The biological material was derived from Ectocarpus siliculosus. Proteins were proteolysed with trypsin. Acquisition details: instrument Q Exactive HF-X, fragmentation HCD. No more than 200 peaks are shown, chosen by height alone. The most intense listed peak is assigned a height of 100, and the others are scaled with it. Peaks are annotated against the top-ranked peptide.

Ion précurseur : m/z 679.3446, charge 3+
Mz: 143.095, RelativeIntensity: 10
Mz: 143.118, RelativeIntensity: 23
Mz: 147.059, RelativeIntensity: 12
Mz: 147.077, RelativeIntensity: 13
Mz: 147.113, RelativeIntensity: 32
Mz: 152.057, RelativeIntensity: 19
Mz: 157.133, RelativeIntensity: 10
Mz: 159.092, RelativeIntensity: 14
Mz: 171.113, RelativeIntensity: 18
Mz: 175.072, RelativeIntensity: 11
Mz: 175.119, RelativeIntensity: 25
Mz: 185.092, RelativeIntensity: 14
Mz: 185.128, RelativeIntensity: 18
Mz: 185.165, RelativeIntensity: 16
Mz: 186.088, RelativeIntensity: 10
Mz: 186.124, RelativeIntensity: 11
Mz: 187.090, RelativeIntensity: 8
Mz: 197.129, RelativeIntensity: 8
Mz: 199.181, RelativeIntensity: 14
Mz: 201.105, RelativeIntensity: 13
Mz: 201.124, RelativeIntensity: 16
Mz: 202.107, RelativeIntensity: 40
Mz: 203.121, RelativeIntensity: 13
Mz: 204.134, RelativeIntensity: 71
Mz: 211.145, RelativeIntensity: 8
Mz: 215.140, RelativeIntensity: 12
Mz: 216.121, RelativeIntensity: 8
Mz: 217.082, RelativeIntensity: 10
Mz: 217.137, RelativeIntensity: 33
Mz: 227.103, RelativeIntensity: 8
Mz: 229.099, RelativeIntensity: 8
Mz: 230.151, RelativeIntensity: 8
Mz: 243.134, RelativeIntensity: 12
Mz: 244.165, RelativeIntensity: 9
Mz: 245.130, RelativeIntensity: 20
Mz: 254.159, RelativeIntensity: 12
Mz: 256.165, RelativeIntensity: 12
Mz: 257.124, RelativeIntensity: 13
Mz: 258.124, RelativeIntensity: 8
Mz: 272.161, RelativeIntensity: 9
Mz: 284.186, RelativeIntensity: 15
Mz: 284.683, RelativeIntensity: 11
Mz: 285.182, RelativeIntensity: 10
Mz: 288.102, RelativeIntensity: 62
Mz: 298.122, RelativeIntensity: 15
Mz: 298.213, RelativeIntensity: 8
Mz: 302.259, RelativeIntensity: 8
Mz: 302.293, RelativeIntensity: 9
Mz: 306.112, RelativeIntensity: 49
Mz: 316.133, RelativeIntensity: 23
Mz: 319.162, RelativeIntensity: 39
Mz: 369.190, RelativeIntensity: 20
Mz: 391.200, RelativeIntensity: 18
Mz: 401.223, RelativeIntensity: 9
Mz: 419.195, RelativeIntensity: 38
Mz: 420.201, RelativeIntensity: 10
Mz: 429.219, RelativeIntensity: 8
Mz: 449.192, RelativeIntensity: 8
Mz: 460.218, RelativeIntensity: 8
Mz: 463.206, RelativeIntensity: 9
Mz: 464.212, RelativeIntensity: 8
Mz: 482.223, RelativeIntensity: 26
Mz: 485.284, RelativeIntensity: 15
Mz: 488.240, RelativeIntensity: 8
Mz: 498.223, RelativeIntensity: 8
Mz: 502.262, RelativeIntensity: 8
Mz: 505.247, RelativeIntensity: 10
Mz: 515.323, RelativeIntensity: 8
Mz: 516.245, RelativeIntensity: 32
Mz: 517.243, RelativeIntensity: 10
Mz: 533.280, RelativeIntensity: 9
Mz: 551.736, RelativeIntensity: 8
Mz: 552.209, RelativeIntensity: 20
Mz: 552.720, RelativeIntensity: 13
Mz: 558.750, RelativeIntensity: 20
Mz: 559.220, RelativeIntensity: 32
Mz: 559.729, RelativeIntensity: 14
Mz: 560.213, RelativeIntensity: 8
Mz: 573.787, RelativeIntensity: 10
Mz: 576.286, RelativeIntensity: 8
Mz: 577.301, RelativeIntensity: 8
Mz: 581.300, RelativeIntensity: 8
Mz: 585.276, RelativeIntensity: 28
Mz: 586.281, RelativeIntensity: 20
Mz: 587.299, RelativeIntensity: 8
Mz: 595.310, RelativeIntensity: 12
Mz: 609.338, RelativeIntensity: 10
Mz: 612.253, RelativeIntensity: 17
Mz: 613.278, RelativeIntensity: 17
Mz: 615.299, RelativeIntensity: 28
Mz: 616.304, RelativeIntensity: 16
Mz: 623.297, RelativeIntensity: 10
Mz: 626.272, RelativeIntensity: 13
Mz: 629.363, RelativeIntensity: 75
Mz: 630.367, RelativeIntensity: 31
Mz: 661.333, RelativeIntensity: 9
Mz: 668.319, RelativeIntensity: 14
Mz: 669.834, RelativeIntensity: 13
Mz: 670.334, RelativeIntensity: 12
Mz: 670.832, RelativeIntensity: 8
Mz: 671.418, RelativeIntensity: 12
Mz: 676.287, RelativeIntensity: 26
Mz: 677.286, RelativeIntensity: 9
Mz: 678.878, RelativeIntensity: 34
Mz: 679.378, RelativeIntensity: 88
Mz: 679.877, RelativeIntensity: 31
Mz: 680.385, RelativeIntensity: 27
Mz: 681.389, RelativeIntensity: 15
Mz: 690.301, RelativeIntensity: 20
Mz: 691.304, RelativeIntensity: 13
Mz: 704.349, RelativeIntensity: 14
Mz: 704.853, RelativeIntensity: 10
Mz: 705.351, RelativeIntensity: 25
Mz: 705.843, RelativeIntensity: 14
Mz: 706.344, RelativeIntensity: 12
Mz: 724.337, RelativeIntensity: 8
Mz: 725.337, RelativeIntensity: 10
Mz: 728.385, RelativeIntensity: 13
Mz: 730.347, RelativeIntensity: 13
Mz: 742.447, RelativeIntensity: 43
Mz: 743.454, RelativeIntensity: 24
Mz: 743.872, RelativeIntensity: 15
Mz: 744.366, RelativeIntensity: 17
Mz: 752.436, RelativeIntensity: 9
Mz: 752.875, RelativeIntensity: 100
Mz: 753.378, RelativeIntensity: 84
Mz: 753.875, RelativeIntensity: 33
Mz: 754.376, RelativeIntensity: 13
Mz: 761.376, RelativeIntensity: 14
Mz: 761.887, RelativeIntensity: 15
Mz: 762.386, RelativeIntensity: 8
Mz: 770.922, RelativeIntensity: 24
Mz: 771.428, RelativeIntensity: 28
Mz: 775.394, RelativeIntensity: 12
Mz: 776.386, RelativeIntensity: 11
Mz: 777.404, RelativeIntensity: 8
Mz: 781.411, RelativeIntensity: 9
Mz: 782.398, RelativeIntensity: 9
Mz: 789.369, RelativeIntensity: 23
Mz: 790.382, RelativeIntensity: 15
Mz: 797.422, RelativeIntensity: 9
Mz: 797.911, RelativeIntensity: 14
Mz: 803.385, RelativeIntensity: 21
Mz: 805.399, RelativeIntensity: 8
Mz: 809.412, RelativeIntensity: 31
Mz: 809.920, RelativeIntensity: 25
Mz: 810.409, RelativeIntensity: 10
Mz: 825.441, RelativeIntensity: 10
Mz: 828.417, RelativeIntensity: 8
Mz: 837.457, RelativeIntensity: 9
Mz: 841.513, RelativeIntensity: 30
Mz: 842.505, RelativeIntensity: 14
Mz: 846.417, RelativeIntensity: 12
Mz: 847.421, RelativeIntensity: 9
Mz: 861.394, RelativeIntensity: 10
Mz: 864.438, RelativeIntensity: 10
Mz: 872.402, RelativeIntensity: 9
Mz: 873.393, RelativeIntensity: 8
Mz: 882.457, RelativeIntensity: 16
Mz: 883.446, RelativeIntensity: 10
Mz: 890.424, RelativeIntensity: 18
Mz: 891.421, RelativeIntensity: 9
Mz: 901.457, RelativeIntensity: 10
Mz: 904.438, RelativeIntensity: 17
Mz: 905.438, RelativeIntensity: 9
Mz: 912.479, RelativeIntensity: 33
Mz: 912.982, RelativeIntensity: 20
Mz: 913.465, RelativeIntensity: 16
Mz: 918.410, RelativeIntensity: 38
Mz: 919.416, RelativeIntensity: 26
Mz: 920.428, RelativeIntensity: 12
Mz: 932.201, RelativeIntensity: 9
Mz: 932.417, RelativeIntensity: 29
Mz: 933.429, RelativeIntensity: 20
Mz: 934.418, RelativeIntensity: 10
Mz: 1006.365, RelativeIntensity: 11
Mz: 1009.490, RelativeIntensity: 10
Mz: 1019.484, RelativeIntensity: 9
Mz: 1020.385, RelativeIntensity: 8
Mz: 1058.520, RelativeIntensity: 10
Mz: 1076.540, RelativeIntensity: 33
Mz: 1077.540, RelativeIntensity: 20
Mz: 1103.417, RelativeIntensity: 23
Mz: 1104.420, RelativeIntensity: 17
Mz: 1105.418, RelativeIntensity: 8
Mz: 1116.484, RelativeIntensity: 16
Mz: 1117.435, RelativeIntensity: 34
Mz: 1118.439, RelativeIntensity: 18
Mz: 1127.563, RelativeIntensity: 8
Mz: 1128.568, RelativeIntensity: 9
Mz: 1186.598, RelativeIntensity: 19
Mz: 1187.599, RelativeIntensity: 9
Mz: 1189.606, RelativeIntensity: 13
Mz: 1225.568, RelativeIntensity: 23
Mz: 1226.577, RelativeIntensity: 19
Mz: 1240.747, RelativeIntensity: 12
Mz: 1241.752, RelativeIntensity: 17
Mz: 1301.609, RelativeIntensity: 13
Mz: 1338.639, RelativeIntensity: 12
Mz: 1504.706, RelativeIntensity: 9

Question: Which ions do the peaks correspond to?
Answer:
y1	147.113
y2	204.134
y3	319.162
y4	482.223
y5	581.300
y6	668.319
y7	781.411
y8	882.457
y10	1076.540
y11	1189.606
y11(2+)	595.310
y13(2+)	704.349
y14(2+)	752.875
y15(2+)	809.412
b2	175.072
b3	306.112
b4	419.195
y2-H2O	186.124
y4-H2O	464.212
y8-H2O	864.438
y10-H2O	1058.520
y14-H2O(2+)	743.872
y14-NH3(2+)	744.366
b3-H2O	288.102
a2	147.077
a4	391.200
internal PSM-H2O	298.122
internal PSM	316.133
internal IPSM	429.219
internal PSMIGH	623.297
b4+i	420.201
y13(2+)+i	704.853
y14(2+)+i	753.378
y14(2+)+2i	753.875
y14(2+)+3i	754.376
y15(2+)+i	809.920
y10+i	1077.540

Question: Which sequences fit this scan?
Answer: SSMIIPSMIGHTISVYN(+0.98)GK - secure, 99%

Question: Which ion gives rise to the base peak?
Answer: m/z 752.875 is labelled y14(2+), which refers to the last 14 residues (PSMIGHTISVYNGK), charge 2+.

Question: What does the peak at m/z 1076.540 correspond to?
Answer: Identity of m/z 1076.540: y10 - the last 10 residues (GHTISVYNGK), charge 1+.

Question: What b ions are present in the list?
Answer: b2, b3 and b4.

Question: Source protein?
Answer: Small ribosomal subunit protein uS19c (rps19, D1J748), residues 37 to 55.